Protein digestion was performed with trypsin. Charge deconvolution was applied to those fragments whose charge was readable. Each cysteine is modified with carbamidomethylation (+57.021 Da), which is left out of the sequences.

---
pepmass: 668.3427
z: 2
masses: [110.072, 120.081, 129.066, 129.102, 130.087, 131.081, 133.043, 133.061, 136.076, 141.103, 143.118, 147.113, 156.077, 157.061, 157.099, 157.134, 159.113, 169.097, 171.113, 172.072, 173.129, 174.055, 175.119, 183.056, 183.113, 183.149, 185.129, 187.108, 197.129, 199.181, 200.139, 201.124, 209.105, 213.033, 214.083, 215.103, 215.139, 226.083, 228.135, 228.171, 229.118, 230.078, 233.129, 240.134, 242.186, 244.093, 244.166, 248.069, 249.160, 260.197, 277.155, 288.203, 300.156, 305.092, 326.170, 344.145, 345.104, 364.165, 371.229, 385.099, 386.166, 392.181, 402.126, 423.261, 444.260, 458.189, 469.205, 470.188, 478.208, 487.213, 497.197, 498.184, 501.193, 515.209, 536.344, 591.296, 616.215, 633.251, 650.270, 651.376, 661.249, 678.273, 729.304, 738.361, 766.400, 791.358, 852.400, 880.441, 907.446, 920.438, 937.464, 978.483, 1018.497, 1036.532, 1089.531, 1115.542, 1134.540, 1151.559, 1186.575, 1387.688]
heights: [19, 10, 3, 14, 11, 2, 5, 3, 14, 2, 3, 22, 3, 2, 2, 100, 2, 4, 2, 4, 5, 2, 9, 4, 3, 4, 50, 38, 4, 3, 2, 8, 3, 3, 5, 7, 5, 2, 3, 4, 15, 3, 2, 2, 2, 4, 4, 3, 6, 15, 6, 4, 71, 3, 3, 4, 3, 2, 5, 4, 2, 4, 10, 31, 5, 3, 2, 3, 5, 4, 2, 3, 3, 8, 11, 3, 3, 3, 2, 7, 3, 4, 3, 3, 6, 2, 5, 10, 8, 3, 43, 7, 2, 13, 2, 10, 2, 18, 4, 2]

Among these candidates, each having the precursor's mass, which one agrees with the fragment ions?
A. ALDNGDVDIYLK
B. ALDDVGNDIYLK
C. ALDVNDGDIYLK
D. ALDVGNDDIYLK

The answer is D, ALDVGNDDIYLK. b and y ions that find a matching peak: 9 for A, 9 for B, 10 for C and 12 for D.

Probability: 0.99
Ions assigned: 129.102: y1-H2O; 130.087: y1-NH3; 136.076: Y immonium; 147.113: y1; 157.134: a2; 172.072: GN internal; 185.129: b2; 187.108: DV-CO internal; 201.124: LD-CO internal; 215.103: DV internal; 229.118: LD internal; 230.078: ND internal; 242.186: y2-H2O; 249.160: IY-CO internal; 260.197: y2; 277.155: IY internal; 300.156: b3; 344.145: DDI internal; 345.104: NDD internal; 386.166: DVGN internal; 392.181: DIY internal; 402.126: GNDD internal; 423.261: y3; 458.189: NDDI internal; 536.344: y4; 651.376: y5; 766.400: y6; 880.441: y7; 920.438: y8-NH3; 937.464: y8; 1036.532: y9; 1134.540: y10-NH3; 1151.559: y10